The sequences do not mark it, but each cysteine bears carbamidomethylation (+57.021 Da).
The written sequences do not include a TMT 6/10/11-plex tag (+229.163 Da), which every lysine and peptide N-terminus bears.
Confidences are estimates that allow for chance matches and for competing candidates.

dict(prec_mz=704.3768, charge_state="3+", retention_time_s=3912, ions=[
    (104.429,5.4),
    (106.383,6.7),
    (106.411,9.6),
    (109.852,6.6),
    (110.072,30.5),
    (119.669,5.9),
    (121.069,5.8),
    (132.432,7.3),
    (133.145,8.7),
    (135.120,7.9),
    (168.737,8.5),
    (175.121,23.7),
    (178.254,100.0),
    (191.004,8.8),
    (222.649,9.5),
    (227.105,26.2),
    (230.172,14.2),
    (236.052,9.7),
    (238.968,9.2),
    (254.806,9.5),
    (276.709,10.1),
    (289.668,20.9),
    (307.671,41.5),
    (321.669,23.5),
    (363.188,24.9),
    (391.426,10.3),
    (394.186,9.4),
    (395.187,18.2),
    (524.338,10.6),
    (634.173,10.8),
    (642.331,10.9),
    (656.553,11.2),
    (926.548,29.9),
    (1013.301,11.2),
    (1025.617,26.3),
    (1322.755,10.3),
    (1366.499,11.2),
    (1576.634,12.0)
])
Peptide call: M[Oxidation]QHM[Oxidation]APEVSTTLIVHR
Reliability: 0.90
Alternatives: none close
Monoisotopic mass: 2110.0866 Da | Mass error: +10.4 ppm | Share of listed intensity explained: 32% | Protein match: Chromosome segregation ATPase-like protein (Dhaf_0670, B8FVU9) | Protein positions: 1068-1083 | Organism: Desulfitobacterium hafniense | Observed mass: 2110.109 Da
Fragment annotation: immonium H at 110.07 | y1 at 175.12 | intact tag at 230.17 | b3^2 at 321.67 | b4^2 at 395.19 | y4 at 524.34 | b3 at 642.33 | y8 at 926.55 | y9 at 1025.62 | y12 at 1322.76

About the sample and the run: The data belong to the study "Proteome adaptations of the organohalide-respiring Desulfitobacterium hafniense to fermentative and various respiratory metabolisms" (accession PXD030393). Sample organism: Desulfitobacterium hafniense DCB-2. Sample details: strain: DCB-2; material: cells; extract: OFF-Gel peptide fraction; fraction: 10. Proteins were subjected to digestion with trypsin. Note that the data were acquired on Orbitrap Fusion Lumos with HCD fragmentation.